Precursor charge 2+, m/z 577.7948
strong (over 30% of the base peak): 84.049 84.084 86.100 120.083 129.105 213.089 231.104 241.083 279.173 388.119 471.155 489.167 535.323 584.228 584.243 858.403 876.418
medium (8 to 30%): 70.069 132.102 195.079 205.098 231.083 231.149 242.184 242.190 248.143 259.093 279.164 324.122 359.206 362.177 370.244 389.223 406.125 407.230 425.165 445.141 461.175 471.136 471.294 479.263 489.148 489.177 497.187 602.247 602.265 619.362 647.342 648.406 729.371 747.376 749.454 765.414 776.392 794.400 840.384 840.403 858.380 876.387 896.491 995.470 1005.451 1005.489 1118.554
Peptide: EEM[Oxidation]TLKQFL
ID confidence: high
Modifications: oxidation on M3
Elemental formula: C51H83N11O17S
Mass error: +5.3 ppm
Source protein: Ubiquitin-like modifier-activating enzyme 1 (UBA1, P22314)
Location: 968-976
Identified fragments: Imm-F (120.08) | y1 (132.10) | b2-18 (241.08) | b2 (259.09) | y2 (279.17) | internal M[Oxidation]TL (362.18) | internal LKQ (370.24) | b3-18 (388.12) | b3 (406.13) | y3 (407.23) | internal TLKQ (471.29) | b4-18 (489.17) | y4 (535.32) | b5-18 (602.25) | y5 (648.41) | y6 (749.45) | b7-18 (858.40) | b7 (876.42) | y7 (896.49)

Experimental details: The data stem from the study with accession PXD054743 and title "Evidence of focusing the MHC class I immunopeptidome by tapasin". The origin of the sample is Homo sapiens. Sample details: strain: LCL 721.220; material: B-lymphoblast cell line; genotype: HLA-B*44:02 with tapasin; extract: MHC class I immunoaffinity purified peptides, acid eluted; fraction: 8. Sample preparation did not include digestion with a protease. Instrument | TripleTOF 5600.